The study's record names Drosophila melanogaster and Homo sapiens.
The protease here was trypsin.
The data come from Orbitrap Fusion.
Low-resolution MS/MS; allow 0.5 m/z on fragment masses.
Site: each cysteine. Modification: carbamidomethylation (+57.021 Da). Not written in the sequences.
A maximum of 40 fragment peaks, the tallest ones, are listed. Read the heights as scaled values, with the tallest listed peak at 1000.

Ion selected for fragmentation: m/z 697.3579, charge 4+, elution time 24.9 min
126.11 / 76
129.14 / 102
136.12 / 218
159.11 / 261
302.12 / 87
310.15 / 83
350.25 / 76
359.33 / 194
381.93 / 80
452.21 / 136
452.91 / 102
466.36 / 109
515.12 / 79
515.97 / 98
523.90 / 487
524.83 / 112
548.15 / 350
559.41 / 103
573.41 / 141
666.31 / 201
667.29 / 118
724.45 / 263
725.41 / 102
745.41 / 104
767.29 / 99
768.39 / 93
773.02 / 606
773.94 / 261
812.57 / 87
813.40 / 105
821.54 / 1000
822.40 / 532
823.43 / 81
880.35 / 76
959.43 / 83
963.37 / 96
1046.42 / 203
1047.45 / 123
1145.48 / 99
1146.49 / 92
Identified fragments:
129.14 a1+ or y1-H2O+
136.12 Imm-Y
159.11 Imm-W
310.15 y2+
381.93 b3+
452.21 b4-NH3+
466.36 b7++
523.90 b8++
548.15 y14+++
573.41 b9++
666.31 y5+
724.45 y12++
745.41 b6+
767.29 y6+
773.02 y13++
821.54 y14++
880.35 y7+
1046.42 b8+
1047.45 b8+ iso1
1145.48 b9+
Best candidate: RKPSLYWDVPPPGFEHITPMQYK (prob. 0.99)
Chemical formula: C132H192N32O33S
Theoretical neutral mass: 2785.4050 Da
Intensity explained: 65%
Bond coverage: 11 of 22
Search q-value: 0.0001
Species: Drosophila melanogaster
Order taken from the database: R1-P3, S4-Y6, P12-H16, P19-Q21, Y22-K23